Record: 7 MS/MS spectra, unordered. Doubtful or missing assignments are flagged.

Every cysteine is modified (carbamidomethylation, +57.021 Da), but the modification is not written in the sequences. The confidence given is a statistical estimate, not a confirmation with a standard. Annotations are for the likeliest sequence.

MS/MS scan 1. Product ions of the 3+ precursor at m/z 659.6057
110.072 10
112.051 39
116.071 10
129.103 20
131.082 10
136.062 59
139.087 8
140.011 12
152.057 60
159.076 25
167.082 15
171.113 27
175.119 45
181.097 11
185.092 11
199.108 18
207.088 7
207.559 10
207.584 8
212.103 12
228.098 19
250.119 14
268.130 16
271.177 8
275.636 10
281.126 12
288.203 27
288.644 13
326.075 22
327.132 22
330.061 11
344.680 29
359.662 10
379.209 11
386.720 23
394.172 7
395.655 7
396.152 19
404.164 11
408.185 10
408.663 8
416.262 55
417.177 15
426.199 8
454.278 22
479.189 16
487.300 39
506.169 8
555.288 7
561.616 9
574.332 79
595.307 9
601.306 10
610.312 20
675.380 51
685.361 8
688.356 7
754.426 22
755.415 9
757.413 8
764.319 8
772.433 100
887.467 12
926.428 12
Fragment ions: 175.12 y1+, 288.20 y2+, 416.26 y4+, 487.30 y5+, 574.33 y6+, 675.38 y7+, 772.43 y8+, 386.72 y8++, 887.47 y9+, 159.08 b2+, 326.08 b3+, 271.18 y2-NH3+, 754.43 y8-H2O+, 228.10 b3-H3PO4+, 426.20 b5-H3PO4+, 506.17 b5-H2O+, 131.08 a2+, 171.11 PT-CO internal, 181.10 PT-H2O internal, 199.11 PT internal, 212.10 PN internal, 327.13 PND internal
Best candidate: TGS[Phospho]PTSTS[Phospho]PNDPTSAGAIR
Probability: 0.70
Competing matches: TGS[Phospho]PTS[Phospho]TSPNDPTSAGAIR [0.10]; TGS[Phospho]PTST[Phospho]SPNDPTSAGAIR [0.10]
Same sequence; the site is what is uncertain.

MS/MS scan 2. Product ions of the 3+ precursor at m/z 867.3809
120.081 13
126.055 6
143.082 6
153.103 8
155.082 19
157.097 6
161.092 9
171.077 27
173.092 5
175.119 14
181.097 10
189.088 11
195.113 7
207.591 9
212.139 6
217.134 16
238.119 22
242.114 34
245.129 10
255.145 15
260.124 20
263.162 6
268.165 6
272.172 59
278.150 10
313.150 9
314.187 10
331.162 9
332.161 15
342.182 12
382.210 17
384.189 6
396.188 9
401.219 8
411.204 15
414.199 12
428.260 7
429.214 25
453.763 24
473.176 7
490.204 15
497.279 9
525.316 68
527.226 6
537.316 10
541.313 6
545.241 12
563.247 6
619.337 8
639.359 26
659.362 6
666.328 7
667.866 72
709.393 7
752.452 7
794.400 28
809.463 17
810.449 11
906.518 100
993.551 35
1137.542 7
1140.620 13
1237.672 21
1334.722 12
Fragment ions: 175.12 y1+, 272.17 y2+, 428.26 y4+, 525.32 y5+, 263.16 y5++, 639.36 y6+, 809.46 y8+, 906.52 y9+, 453.76 y9++, 993.55 y10+, 497.28 y10++, 1140.62 y11+, 1237.67 y12+, 619.34 y12++, 1334.72 y13+, 667.87 y13++, 189.09 b2+, 260.12 b3+, 331.16 b4+, 563.25 b6+, 255.15 y2-NH3+, 171.08 b2-H2O+, 242.11 b3-H2O+, 313.15 b4-H2O+, 414.20 b5-H2O+, 545.24 b6-H2O+, 161.09 a2+, 143.08 AA internal, 155.08 PG internal, 157.10 GV internal, 173.09 AT internal, 195.11 PP internal, 217.13 PF-CO internal, 245.13 PF internal, 268.17 PGL internal, 332.16 PFS internal, 342.18 PPF internal, 382.21 PGLN internal, 429.21 PPFS internal, 120.08 immonium F
Best candidate: TSAATMSS[Phospho]NPGT[Phospho]PPFSPGLNPGVPR
Probability: 0.50
Competing matches: TSAATMS[Phospho]SNPGT[Phospho]PPFSPGLNPGVPR [0.20]; TSAATMS[Phospho]S[Phospho]NPGTPPFSPGLNPGVPR [0.15]
Same sequence; the site is what is uncertain.

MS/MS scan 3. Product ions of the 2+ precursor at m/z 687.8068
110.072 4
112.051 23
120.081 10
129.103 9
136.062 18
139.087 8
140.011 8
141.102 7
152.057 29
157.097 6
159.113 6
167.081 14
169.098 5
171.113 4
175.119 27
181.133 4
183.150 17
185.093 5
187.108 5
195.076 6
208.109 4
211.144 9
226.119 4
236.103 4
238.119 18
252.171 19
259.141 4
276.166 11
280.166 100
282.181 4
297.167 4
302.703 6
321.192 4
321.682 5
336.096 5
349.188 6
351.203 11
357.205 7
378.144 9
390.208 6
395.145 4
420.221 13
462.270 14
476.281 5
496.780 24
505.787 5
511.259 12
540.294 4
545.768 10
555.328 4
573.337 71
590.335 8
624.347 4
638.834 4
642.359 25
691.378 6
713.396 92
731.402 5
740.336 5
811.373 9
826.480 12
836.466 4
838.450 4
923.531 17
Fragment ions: 175.12 y1+, 276.17 y2+, 476.28 y4+, 573.34 y5+, 740.34 y6+, 811.37 y7+, 511.26 y9++, 187.11 b2+, 259.14 y2-NH3+, 555.33 y5-H2O+, 642.36 y6-H3PO4+, 321.68 y6-H3PO4++, 713.40 y7-H3PO4+, 357.21 y7-H3PO4++, 826.48 y8-H3PO4+, 923.53 y9-H3PO4+, 462.27 y9-H3PO4++, 545.77 y10-H3PO4++, 169.10 b2-H2O+, 336.10 b3-H2O+, 159.11 a2+, 157.10 PS-CO internal, 167.08 PS-H2O internal, 183.15 PL-CO internal, 185.09 PS internal, 211.14 PL internal, 282.18 PLA internal, 378.14 S[Phospho]PL internal
Best candidate: VSS[Phospho]PLAS[Phospho]PSLTR
Probability: 0.90
Competing matches: VS[Phospho]SPLAS[Phospho]PSLTR [0.05]
Same sequence; the site is what is uncertain.
Modified residues: phosphorylation on S3 and phosphorylation on S7
Elemental formula: C52H93N15O24P2
Share of listed intensity explained: 51%
Bonds covered: 8 of 11

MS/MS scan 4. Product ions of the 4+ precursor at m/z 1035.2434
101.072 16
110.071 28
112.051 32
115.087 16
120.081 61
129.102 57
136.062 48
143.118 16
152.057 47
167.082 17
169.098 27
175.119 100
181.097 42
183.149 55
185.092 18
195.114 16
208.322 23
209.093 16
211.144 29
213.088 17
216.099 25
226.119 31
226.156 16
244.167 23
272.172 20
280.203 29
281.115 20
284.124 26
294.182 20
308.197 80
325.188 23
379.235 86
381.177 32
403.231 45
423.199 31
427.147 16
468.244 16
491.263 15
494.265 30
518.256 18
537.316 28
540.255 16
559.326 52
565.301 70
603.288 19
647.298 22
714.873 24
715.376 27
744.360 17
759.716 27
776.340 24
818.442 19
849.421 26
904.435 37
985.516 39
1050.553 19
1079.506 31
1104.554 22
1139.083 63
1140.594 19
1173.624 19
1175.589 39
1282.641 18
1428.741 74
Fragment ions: none
Best candidate: unidentified

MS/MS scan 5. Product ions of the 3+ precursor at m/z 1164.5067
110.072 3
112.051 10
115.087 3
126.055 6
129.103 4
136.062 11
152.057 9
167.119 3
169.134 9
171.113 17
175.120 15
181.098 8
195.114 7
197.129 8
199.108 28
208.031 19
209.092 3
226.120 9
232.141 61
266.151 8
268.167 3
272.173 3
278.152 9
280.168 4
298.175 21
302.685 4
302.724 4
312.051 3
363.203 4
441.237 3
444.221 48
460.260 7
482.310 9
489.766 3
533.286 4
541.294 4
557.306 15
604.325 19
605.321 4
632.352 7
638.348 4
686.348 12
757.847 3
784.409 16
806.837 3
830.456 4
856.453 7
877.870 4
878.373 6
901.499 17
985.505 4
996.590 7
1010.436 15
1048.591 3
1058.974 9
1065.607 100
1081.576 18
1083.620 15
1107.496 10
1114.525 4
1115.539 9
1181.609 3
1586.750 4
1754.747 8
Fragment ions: none
Best candidate: no reliable match

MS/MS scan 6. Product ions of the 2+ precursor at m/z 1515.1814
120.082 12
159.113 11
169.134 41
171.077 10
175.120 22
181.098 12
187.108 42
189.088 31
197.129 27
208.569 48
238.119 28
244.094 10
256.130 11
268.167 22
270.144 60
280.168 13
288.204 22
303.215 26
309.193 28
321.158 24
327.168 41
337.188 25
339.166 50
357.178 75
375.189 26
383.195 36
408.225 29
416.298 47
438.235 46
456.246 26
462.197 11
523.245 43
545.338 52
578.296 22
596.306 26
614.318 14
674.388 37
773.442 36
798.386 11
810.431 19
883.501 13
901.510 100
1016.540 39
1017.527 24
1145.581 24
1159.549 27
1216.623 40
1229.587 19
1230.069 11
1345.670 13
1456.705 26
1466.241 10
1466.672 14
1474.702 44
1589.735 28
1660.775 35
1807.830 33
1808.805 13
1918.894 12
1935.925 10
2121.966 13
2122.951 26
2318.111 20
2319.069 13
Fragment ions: 303.22 y2+, 416.30 y3+, 545.34 y4+, 674.39 y5+, 773.44 y6+, 901.51 y7+, 1016.54 y8+, 1145.58 y9+, 1216.62 y10+, 1345.67 y11+, 1474.70 y12+, 1589.74 y13+, 1660.78 y14+, 1807.83 y15+, 1935.93 y16+, 2121.97 y18+, 2318.11 y20+, 1159.55 y20++, 189.09 b2+, 375.19 b4+, 883.50 y7-H2O+, 1456.71 y12-H2O+, 1918.89 y16-NH3+, 1229.59 y22-H3PO4++, 171.08 b2-H2O+, 270.14 b3-H2O+, 357.18 b4-H2O+, 456.25 b5-H2O+, 614.32 b7-H3PO4+, 810.43 b9-H3PO4+, 159.11 SV-CO internal, 169.13 PV-CO internal, 187.11 SV internal, 197.13 PV internal, 244.09 DQ internal, 268.17 PVA internal, 383.20 PVAD internal, 462.20 ADQF internal, 120.08 immonium F, 1017.53 y8+ 13C, 1230.07 y22-H3PO4++ 13C, 1808.81 y15+ 13C, 2122.95 y18+ 13C
Best candidate: TSVSVGT[Phospho]PVADQFADEEAEDQVEELRK
Probability: 0.95
Modified residues: phosphorylation on T7
Elemental formula: C124H198N33O53P
Share of listed intensity explained: 70%
Bonds covered: 19 of 26

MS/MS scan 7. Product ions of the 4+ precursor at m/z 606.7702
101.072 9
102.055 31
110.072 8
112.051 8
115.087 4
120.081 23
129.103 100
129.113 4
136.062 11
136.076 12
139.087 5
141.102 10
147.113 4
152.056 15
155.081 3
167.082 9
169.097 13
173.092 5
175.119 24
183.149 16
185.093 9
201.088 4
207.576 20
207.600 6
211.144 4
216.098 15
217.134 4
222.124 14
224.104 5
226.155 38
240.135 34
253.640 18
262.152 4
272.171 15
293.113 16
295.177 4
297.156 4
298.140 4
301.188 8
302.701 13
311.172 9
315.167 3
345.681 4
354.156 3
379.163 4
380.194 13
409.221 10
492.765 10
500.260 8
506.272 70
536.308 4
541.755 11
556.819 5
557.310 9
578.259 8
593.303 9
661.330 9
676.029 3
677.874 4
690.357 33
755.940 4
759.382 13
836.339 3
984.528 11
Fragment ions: none
Best candidate: unidentified

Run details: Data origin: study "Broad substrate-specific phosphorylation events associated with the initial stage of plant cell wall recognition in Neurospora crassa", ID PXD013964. Material from Neurospora crassa was analysed. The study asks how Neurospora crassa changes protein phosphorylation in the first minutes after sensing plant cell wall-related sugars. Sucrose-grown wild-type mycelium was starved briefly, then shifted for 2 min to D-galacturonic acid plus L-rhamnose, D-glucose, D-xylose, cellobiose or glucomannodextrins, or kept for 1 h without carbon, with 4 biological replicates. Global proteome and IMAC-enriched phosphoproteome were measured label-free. For these measurements the instrument was Q Exactive.